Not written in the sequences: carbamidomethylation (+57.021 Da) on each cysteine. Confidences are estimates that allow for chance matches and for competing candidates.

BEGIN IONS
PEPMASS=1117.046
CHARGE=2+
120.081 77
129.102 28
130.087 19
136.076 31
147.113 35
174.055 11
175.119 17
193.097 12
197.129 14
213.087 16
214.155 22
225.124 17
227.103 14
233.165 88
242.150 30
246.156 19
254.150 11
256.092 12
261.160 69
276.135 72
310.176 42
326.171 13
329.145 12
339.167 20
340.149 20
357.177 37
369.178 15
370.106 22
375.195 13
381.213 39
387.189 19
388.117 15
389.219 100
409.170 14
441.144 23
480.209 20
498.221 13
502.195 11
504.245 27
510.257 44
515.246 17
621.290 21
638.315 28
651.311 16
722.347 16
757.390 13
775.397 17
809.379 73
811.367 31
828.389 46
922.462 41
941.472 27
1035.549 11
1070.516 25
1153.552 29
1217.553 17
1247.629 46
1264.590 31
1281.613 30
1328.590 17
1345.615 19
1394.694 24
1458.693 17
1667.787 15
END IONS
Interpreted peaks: 120.081 is immonium F | 129.102 is y1-18 | 130.087 is y1-17 | 136.076 is immonium Y | 147.113 is y1 | 214.155 is internal-QL-28 | 233.165 is a2 | 242.150 is internal-QL | 261.160 is b2 | 276.135 is internal-FQ | 310.176 is y2 | 329.145 is internal-QEA | 357.177 is internal-QLD | 381.213 is y3 | 387.189 is internal-LDSA | 389.219 is b3 | 504.245 is internal-FQLD | 510.257 is y4 | 621.290 is y5-17 | 638.315 is y5 | 757.390 is b7-18 | 775.397 is b7 | 811.367 is y6-17 | 828.389 is y6 | 941.472 is y7 | 1070.516 is y8 | 1153.552 is y9-64 | 1217.553 is y9 | 1281.613 is y10-64 | 1328.590 is y10-17 | 1345.615 is y10 | 1394.694 is y11-64 | 1458.693 is y11 | 1667.787 is y14-64
Suggested sequence: LFQLDSAIQM(ox)ELW(kyn)QEAYK
Posterior probability: 0.90
PTMs: oxidation on M10 and oxidation to kynurenine on W13 | Monoisotopic mass: 2232.0773 Da | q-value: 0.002 | Order not shown by the fragments: L1-F2, L4-A7

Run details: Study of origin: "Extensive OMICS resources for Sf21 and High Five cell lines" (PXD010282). The study covers Spodoptera frugiperda and Trichoplusia ni. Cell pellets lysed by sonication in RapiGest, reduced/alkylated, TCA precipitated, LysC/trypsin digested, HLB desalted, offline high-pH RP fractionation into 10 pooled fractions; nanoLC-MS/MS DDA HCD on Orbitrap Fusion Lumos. The sample: strain: Sf21; material: cells; extract: tryptic peptides, high pH reversed-phase prefractionated; method: MaxQuant Andromeda peak list, HCD FTMS. Digest: trypsin. Fragment m/z values are singly charged equivalents where a charge could be assigned, and as recorded otherwise.